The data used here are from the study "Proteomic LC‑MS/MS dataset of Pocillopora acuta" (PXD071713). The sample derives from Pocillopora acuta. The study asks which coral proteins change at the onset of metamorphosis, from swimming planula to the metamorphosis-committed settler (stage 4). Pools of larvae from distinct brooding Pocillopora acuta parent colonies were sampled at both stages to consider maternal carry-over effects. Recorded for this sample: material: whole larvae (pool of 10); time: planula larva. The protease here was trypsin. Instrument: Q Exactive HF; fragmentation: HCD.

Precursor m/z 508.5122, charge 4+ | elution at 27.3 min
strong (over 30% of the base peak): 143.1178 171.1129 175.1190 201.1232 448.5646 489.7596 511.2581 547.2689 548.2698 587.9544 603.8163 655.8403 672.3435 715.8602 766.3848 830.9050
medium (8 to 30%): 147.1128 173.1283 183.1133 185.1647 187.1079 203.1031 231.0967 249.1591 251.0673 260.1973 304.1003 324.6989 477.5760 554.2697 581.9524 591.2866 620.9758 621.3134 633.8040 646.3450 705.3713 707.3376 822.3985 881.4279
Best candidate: GLVTETSHLDSNEGIRFR, probability 99%
Chemical formula: C86H139N27O30
Bond coverage: 11 of 17
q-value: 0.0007
Measured neutral mass: 2030.020 Da
Order not fixed by the main ion series: G1-L2, S11-E13, G14-F17
Fragment ions:
m/z 143.1178: a2
m/z 171.1129: b2
m/z 173.1283: VT-CO internal
m/z 175.1190: y1
m/z 183.1133: VT-H2O internal
m/z 201.1232: VT internal
m/z 203.1031: TE-CO internal
m/z 231.0967: TE internal
m/z 324.6989: y5++
m/z 448.5646: y11+++
m/z 477.5760: y12+++
m/z 489.7596: y8++
m/z 511.2581: y13+++
m/z 547.2689: y9++
m/z 554.2697: y14+++
m/z 587.9544: y15+++
m/z 603.8163: y10++
m/z 620.9758: y16+++
m/z 621.3134: y16+++ isotope
m/z 672.3435: y11++
m/z 715.8602: y12++
m/z 766.3848: y13++
m/z 822.3985: y14-NH3++
m/z 830.9050: y14++
m/z 881.4279: y15++